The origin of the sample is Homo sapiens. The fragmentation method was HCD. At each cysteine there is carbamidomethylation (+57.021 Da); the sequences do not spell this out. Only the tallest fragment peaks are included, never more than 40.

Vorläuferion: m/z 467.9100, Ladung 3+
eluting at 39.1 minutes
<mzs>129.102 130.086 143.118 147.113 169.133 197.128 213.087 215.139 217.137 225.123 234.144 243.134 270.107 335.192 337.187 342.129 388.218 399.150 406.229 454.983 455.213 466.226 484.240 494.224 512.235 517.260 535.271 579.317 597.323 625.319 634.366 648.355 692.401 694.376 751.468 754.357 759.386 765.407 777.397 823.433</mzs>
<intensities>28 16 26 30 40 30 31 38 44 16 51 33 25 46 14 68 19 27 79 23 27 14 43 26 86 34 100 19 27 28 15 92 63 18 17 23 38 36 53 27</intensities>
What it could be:
1) PDEIGIELEATSK	99%
Mods: none
Calculated mass: 1400.7035 Da
Mass error: +3.3 ppm
Share of listed intensity explained: 70%
Backbone bonds with an ion: 11 of 12
From protein: Scaffold attachment factor B2 (SAFB2, Q14151)
Residues whose order the peaks leave open: P1-D2
Interpreted peaks: y1 at 147.113; y2 at 234.144; y3 at 335.192; y4 at 406.229; y5 at 535.271; y6 at 648.355; y7 at 777.397; b2 at 213.087; b3 at 342.129; b4 at 455.213; b5 at 512.235; b6 at 625.319; b7 at 754.357; y1-18 at 129.102; y1-17 at 130.086; y4-18 at 388.218; y5-18 at 517.260; y7-18 at 759.386; b5-18 at 494.224; a5 at 484.240; a6 at 597.323; internal EI-28 at 215.139; internal EI-18 at 225.123; internal EI at 243.134